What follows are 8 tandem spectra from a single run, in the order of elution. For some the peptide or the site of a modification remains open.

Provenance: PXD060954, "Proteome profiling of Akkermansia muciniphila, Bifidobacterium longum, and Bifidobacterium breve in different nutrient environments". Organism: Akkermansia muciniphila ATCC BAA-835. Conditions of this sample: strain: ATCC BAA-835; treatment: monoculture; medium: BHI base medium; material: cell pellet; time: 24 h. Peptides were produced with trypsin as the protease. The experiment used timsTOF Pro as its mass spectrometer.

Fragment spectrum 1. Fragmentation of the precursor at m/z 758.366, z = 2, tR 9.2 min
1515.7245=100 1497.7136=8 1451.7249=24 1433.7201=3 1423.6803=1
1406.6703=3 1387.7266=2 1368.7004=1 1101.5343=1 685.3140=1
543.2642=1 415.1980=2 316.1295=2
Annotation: b(3)+ at 316.1295, b(4)+ at 415.1980, b(5)+ at 543.2642, b(13)++ at 685.3140, y(10)+ at 1101.5343, y(13)+ at 1368.7004, prec+ at 1515.7245
Best candidate: M[Oxidation]PAVQEM[Oxidation]AHTLAGK (confidence 0.90)
PTMs: oxidation on M1 and oxidation on M7
Protein's organism: Akkermansia muciniphila

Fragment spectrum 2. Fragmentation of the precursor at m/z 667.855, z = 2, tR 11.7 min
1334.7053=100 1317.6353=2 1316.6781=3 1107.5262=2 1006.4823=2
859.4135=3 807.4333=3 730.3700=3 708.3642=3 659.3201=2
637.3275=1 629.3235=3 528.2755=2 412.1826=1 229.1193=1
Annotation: b(4)-NH3+ at 412.1826, b(5)+ at 528.2755, y(5)+ at 637.3275, y(6)+ at 708.3642, y(7)+ at 807.4333, prec+ at 1334.7053
Best candidate: KGENVVAAEVYR (confidence 0.90)
PTMs: none
Protein's organism: Akkermansia muciniphila
Probable co-eluting peptide: VETFETPQDAAK/2 at m/z 668.32, with b(2)+ at 229.1193, y(6)+ at 629.3235, y(7)+ at 730.3700, y(8)+ at 859.4135, y(9)+ at 1006.4823, y(10)+ at 1107.5262

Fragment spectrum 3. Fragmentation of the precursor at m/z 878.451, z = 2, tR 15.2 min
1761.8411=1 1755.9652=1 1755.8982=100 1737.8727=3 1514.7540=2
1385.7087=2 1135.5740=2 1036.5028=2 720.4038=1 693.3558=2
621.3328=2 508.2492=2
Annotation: b(4)+ at 508.2492, b(5)+ at 621.3328, y(11)++ at 693.3558, b(6)+ at 720.4038, y(8)+ at 1036.5028, y(9)+ at 1135.5740, y(11)+ at 1385.7087, y(12)+ at 1514.7540, prec+ at 1755.8982
Best candidate: LQEHLVNEVQEVYR (confidence 0.90)
PTMs: none
Protein's organism: Akkermansia muciniphila

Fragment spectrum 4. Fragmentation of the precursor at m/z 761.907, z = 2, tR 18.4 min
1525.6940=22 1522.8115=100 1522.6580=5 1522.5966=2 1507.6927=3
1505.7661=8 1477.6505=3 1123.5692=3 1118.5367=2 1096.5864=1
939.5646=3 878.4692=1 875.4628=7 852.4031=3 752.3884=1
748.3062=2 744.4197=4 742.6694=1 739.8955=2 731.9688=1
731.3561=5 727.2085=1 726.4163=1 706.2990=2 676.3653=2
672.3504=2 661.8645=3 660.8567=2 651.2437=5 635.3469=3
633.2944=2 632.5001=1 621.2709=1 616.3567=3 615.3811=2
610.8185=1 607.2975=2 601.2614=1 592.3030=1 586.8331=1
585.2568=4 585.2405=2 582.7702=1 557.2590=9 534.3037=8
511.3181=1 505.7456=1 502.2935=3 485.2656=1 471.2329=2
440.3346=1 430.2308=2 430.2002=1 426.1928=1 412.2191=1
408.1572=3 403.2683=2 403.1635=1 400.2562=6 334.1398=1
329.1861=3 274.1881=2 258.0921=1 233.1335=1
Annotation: y(4)+ at 400.2562, b(9)++ at 505.7456, a(4)+ at 557.2590, b(4)+ at 585.2568, b(11)++ at 610.8185, b(10)+ at 1123.5692, prec+ at 1522.8115
Best candidate: WFNHPGLTGLPVGK (confidence 0.90)
PTMs: none
Protein's organism: Akkermansia muciniphila

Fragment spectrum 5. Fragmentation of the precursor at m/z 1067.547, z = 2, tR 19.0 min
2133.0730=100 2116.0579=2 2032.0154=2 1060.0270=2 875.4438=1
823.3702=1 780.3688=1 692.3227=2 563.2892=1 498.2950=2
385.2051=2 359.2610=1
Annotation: y(3)+ at 359.2610, b(4)+ at 385.2051, b(5)+ at 498.2950, y(17)++ at 875.4438
Best candidate: VDAVLSNSFGFGGHNSSVIVK (confidence 0.60)

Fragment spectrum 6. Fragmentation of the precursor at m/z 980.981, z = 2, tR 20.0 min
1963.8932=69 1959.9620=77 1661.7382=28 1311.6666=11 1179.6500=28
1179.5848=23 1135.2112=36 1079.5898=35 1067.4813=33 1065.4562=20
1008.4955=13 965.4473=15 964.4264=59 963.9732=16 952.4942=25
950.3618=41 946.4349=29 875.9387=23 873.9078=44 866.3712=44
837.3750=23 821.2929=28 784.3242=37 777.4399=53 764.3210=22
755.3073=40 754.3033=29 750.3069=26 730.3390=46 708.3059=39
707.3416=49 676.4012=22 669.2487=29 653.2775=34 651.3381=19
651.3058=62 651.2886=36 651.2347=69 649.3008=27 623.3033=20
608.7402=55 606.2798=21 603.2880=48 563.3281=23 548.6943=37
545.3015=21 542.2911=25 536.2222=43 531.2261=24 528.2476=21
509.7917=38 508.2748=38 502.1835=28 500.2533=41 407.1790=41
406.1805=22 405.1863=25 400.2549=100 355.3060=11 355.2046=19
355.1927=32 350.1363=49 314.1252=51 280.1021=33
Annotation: b(4)-H2O+ at 355.1927, y(4)+ at 400.2549, y(5)+ at 563.3281, a(6)+ at 623.3033, b(6)+ at 651.3058, y(6)+ at 676.4012, b(7)-H2O+ at 764.3210, y(7)+ at 777.4399, y(16)++ at 873.9078, b(9)-H2O+ at 964.4264
Best candidate: TISAYDMTVSDTLYGPVK (confidence 0.90)
PTMs: none
Protein's organism: Akkermansia muciniphila

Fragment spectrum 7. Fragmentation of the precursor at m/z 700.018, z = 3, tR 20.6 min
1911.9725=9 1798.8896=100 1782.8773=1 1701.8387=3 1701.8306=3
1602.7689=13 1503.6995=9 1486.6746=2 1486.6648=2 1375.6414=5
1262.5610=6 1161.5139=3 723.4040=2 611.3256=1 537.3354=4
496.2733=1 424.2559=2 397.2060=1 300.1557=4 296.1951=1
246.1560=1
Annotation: y(2)+ at 246.1560, int(PVV) at 296.1951, b(3)+ at 300.1557, b(4)+ at 397.2060, int(PVVQ) at 424.2559, b(5)+ at 496.2733, int(PVVQI) at 537.3354, y(5)+ at 611.3256, b(7)+ at 723.4040, y(10)+ at 1161.5139, y(11)+ at 1262.5610, y(12)+ at 1375.6414, y(13)-NH3+ at 1486.6746, y(13)+ at 1503.6995, y(14)+ at 1602.7689, y(15)+ at 1701.8387, y(16)+ at 1798.8896, y(17)+ at 1911.9725
Best candidate: ADIPVVQITTGTMC[Carbamidomethyl]HLDAR (confidence 0.99)
PTMs: carbamidomethylation on C14
Protein's organism: Akkermansia muciniphila

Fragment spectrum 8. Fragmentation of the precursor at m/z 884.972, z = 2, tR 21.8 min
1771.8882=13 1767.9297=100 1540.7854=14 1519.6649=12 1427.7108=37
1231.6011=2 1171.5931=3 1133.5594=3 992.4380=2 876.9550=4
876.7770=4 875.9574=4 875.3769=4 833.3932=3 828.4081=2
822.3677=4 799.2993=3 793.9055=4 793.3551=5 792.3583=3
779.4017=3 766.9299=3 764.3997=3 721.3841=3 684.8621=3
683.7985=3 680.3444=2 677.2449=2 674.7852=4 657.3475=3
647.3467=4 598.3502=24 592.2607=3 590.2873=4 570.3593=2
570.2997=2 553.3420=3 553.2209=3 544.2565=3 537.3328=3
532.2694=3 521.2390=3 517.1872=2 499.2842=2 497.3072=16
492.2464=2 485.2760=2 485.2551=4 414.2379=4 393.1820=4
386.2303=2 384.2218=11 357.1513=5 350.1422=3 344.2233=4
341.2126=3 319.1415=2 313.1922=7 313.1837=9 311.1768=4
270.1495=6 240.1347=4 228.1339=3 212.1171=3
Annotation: b(4)+ at 313.1837, b(5)+ at 384.2218, b(6)+ at 497.3072, y(4)+ at 532.2694, a(7)+ at 570.3593, b(7)+ at 598.3502, y(12)-NH3++ at 684.8621, y(14)++ at 764.3997, y(7)+ at 833.3932, prec-H2O++ at 875.9574, y(10)+ at 1171.5931
Best candidate: ALGAALTPQIVDSLEDR (confidence 0.90)
PTMs: none
Protein's organism: Akkermansia muciniphila